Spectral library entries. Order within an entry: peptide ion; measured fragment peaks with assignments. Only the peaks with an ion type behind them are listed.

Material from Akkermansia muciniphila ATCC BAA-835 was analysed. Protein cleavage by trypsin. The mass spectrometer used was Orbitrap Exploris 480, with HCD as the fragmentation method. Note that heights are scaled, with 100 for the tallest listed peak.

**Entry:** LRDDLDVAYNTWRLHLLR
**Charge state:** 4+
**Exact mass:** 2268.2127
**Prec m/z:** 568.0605
Peak m/z intensidade atribuição
1 898.461 20 b8
2 870.464 4 a8
3 829.452 9 y13(2+) M+1
4 828.952 8 y13(2+)
5 827.425 26 b7
6 771.438 19 y12(2+)
7 728.356 100 b6
8 721.903 86 y11(2+)
9 713.393 10 y11-NH3(2+)
10 686.385 93 y10(2+)
11 677.874 16 y10-NH3(2+)
12 677.383 4 y10-H2O(2+)
13 613.328 13 b5
14 604.853 57 y9(2+)
15 596.342 11 y9-NH3(2+)
16 595.848 3 y9-H2O(2+)
17 547.832 18 y8(2+)
18 538.345 3 y4
19 500.246 22 b4
20 497.309 9 y7(2+)
21 457.924 6 y10(3+)
22 401.287 4 y3
23 364.682 9 b6(2+)
24 250.627 3 b4(2+)
25 175.119 15 y1
26 159.092 3 immonium W
27 136.075 30 immonium Y
28 110.071 9 immonium H
P(correct): 0.99